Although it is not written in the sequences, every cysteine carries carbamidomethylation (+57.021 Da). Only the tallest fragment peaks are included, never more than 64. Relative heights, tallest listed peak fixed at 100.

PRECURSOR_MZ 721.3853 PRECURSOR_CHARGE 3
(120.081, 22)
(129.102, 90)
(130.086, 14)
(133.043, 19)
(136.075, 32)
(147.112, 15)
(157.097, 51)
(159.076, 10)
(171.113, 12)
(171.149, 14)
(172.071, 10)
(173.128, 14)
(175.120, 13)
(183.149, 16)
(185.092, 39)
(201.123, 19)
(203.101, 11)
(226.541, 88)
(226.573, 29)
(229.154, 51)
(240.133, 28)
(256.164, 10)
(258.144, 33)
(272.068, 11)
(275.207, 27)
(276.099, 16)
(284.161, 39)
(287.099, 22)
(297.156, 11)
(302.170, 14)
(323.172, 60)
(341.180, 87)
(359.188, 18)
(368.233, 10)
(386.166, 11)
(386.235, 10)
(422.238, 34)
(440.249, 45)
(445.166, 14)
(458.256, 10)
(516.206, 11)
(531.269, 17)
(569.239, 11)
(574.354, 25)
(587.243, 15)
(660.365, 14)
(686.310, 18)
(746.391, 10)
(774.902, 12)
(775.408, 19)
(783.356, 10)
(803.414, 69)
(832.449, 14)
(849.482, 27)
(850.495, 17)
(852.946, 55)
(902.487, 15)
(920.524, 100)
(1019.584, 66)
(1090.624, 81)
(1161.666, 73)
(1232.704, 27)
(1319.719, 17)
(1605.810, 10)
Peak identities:
  920.524 y8
  129.102 a2
  341.180 b4-H2O
  1090.624 y10
  1161.666 y11
  803.414 y17++
  1019.584 y9
  852.946 y18++
  157.097 b2
  440.249 b5-H2O
  185.092 internal-TT-H2O
  284.161 internal-VTT-H2O
  258.144 b3
  240.133 b3-H2O
  1232.704 y12
  275.207 y2
  849.482 y7
  574.354 y5
  287.099 internal-GGGD
  120.081 immonium F
  201.123 internal-VT
  775.408 y16++ M+1
  359.188 b4
  1319.719 y13
  147.112 y1
  902.487 y19++
  660.365 y13++
  832.449 y7-NH3
  173.128 internal-VT-CO
  130.086 y1-NH3
  302.170 internal-VTT
  171.113 internal-AV
  774.902 y16++
  203.101 internal-TT
  172.071 internal-GGG
  159.076 internal-SA
  458.256 b5
  256.164 internal-VVG
  1605.810 y17
  386.235 y3-H2O
  746.391 y15++
Match: GVTTVVGGGDSAAAVAQFGLEKK
Chance of being right: 0.99
Calculated monoisotopic mass: 2161.1379 Da; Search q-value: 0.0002; Source protein: Phosphoglycerate kinase (pgk, A0ABX5QUW8); Protein's organism: Fervidobacterium changbaicum; Residues the ladder does not order: G1-V2, G9-D10, Q17-F18, G19-E21

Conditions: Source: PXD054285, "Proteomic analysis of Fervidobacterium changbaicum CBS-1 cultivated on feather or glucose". Biological source: Fervidobacterium changbaicum. Conditions of this sample: strain: CBS-1; genome: CP026721. The protein sample was treated with trypsin for digestion. What were the spectra measured on? Orbitrap Exploris 480.